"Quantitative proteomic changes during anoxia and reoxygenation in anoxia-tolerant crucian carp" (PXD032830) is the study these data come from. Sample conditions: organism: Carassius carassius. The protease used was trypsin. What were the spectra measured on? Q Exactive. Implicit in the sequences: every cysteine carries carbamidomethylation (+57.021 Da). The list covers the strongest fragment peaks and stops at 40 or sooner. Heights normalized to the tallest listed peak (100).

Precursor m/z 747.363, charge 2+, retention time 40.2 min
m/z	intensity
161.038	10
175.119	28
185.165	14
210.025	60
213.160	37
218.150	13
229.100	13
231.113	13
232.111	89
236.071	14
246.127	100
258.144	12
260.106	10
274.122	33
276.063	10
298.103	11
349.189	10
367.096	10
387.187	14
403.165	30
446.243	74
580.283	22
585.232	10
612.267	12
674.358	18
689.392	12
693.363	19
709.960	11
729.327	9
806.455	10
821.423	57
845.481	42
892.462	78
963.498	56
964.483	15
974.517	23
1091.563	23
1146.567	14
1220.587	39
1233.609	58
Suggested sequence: CLEQAAQINYQR
Posterior probability: 99%
Competing matches: none
PTMs: only the fixed ones | Formula: C62H100N20O21S | Bonds covered: 8 of 11 | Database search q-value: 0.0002 | Measured neutral mass: 1492.711 Da | Order not fixed by the main ion series: C1-L2, N9-Q11
Peaks accounted for:
175.119	y1
246.127	a2
274.122	b2
403.165	b3
580.283	y4
585.232	b5-NH3
693.363	y5
821.423	y6
892.462	y7
963.498	y8
1091.563	y9
1220.587	y10